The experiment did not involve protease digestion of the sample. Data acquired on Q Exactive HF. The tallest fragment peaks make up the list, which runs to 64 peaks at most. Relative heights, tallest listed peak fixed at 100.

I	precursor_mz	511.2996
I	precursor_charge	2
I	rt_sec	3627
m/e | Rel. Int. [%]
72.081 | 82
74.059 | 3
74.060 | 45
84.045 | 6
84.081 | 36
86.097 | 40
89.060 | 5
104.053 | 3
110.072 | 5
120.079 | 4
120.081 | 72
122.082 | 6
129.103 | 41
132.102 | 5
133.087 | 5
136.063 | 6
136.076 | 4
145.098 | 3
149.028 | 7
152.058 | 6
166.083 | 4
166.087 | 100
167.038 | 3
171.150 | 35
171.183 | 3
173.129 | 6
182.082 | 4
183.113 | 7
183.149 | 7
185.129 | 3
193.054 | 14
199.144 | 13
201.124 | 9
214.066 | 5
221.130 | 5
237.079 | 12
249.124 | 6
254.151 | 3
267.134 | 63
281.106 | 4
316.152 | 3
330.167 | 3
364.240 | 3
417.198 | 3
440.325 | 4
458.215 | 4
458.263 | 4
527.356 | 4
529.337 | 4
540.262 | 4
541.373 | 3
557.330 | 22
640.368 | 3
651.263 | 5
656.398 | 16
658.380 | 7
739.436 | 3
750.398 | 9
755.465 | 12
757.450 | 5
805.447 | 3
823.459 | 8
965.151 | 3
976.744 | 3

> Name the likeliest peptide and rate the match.
VVKLSEVTF
Est. probability: 99%

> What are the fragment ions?
mz,ion
72.081,imm. V
74.060,imm. T
84.045,imm. E-H2O
84.081,imm. K-NH3
86.097,imm. L/I
120.081,imm. F
166.087,y1
171.150,a2
173.129,int LS-CO
183.113,int LS-H2O
199.144,b2
201.124,int LS
249.124,y2-H2O
267.134,y2
316.152,int SEV
330.167,int LSE
417.198,int SEVT
440.325,b4
458.263,int KLSE
527.356,b5
656.398,b6
755.465,b7
805.447,y7-H2O
823.459,y7

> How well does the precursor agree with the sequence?
The computed m/z is 511.3001; the error is therefore -0.9 ppm.

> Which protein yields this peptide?
HEAT repeat-containing protein 1 (HEATR1, Q9H583, Homo sapiens), residues 1904 to 1912.

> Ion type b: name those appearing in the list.
b2, b4, b5, b6 and b7.

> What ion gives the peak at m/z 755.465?
The peak at m/z 755.465 comes from b7, that is, the first 7 residues (VVKLSEV), charge 1+.